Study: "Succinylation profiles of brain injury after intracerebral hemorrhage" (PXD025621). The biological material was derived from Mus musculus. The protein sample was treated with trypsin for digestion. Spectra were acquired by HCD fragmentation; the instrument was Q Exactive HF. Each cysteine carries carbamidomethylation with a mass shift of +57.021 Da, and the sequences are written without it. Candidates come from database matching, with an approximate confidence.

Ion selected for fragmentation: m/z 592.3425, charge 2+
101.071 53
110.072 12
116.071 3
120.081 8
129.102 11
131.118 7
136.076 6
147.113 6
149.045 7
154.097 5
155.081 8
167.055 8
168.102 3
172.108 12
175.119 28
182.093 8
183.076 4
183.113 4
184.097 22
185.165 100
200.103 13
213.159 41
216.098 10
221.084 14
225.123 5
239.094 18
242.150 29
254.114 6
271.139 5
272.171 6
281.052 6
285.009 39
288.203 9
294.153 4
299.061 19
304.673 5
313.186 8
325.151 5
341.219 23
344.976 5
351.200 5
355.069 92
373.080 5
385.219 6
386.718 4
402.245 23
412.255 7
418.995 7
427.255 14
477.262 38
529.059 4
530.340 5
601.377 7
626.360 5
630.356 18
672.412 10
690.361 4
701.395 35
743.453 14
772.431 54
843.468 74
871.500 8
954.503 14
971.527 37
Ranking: {"VLQAAAK(+100.02)NIR": 0.99}
Formula: C51H90N16O16 | Monoisotopic mass: 1182.6721 Da | Mass error: -1.4 ppm | Bonds covered: 8 of 9 | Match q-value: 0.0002 | From protein: V-type proton ATPase 116 kDa subunit a 1 (Atp6v0a1, Q9Z1G4) | Protein positions: 289-298 | Stretches of unproven order: V1-L2
Peaks accounted for:
101.071	Q immonium
172.108	int(QA-CO)
175.119	y1
185.165	a2
200.103	int(QA)
213.159	b2
242.150	int(LQ)
271.139	int(QAA)
288.203	y2
313.186	int(LQA)
341.219	b3
351.200	y5²⁺
385.219	y3-NH3
386.718	y6²⁺
402.245	y3
412.255	b4
630.356	y4
701.395	y5
772.431	y6
843.468	y7
954.503	y8-NH3
971.527	y8